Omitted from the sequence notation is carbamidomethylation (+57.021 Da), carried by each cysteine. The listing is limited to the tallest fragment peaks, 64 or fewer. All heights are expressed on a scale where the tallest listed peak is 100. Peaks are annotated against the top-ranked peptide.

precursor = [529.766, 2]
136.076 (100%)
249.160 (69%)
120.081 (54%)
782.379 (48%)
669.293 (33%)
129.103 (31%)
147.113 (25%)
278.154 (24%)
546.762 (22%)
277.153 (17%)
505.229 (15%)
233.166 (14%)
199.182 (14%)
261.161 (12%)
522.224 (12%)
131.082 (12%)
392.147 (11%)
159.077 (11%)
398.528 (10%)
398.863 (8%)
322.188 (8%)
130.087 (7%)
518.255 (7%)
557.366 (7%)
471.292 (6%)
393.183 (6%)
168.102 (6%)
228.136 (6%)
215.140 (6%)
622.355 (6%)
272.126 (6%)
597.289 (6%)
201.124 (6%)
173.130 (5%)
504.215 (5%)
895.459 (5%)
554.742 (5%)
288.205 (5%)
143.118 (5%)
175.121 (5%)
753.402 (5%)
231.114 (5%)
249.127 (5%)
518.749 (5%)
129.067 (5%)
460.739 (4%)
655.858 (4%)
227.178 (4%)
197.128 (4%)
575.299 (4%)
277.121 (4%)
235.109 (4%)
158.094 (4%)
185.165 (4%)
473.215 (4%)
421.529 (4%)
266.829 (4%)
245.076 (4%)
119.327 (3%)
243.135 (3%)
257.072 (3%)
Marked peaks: [(147.11, "y1+ +K"), (278.15, "y2+ +M"), (393.18, "y3+ +D"), (522.22, "y4+ +E"), (669.29, "y5+ +F"), (782.38, "y6+ +I"), (895.46, "y7+ +I"), (277.15, "b2+ +YI"), (129.10, "y1-H2O+"), (130.09, "y1-NH3+"), (504.22, "y4-H2O+"), (249.16, "a2+"), (199.18, "int. II-CO"), (227.18, "int. II"), (233.17, "int. IF-CO"), (245.08, "int. ED"), (261.16, "int. IF"), (277.12, "int. FE"), (392.15, "int. FED"), (505.23, "int. IFED"), (120.08, "immonium F"), (136.08, "immonium Y")]
Rank 1: YIIFEDMK, near certain
Modified residues: none; Monoisotopic mass: 1057.5154 Da; Bonds covered: 7 of 7; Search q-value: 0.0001; Measured neutral mass: 1057.517 Da; Order taken from the database: none

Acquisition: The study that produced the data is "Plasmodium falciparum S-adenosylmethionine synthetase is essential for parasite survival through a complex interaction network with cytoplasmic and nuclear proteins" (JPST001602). Sample details: organism: Plasmodium falciparum; strain: NF54; extract: streptavidin pull-down of biotinylated proteins; method: nanoLC-MS/MS Orbitrap Exploris 480 DDA positive mode. The sample was digested using trypsin. Peptide fragmentation: HCD.